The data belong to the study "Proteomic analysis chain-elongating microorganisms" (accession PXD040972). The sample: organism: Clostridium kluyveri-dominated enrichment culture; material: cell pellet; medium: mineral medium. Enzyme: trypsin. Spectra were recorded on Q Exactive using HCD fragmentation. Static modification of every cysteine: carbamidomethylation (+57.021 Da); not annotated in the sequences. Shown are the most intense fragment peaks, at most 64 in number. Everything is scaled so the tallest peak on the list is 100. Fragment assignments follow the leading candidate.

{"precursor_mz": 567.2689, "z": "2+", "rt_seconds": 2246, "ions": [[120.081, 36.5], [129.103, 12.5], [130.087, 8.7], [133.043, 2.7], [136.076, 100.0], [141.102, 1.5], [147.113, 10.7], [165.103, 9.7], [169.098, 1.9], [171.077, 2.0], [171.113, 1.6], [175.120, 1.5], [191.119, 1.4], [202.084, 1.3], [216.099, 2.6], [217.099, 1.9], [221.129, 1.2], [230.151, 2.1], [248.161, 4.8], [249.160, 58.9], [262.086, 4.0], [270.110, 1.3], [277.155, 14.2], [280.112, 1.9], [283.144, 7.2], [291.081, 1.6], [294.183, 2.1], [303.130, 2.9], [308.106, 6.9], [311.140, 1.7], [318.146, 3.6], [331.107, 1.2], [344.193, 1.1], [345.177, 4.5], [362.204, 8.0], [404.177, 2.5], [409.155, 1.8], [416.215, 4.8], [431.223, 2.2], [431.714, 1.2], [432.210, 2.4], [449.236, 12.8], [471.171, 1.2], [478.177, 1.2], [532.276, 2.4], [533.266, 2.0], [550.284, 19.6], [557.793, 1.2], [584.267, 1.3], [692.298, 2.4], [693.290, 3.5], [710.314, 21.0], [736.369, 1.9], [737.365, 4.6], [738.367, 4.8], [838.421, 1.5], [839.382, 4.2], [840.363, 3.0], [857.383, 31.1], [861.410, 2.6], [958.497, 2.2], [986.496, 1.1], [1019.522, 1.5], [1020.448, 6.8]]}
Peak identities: imm F = 120.081, y1-H2O = 129.103, y1-NH3 = 130.087, imm C(cam) = 133.043, imm Y = 136.076, y1 = 147.113, internal SN = 202.084, internal NT = 216.099, y2-H2O = 230.151, y2 = 248.161, a2 = 249.160, internal CT = 262.086, b2 = 277.155, internal FC-CO = 280.112, internal YF-CO = 283.144, internal TSN = 303.130, internal FC = 308.106, internal YF = 311.140, y3-H2O = 344.193, y3-NH3 = 345.177, y3 = 362.204, internal TSNT = 404.177, internal FCT = 409.155, y4-H2O = 431.223, y4-NH3 = 432.210, y4 = 449.236, internal YFC = 471.171, y5-H2O = 532.276, y5 = 550.284, y6-H2O = 692.298, y6-NH3 = 693.290, y6 = 710.314, y7-NH3 = 840.363, y7 = 857.383, y8 = 1020.448
Potential peptides: {"LYFCTSNTK": "near certain"}
Precursor error: +0.8 ppm
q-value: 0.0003
Precursor neutral mass: 1132.523 Da
Order taken from the database: none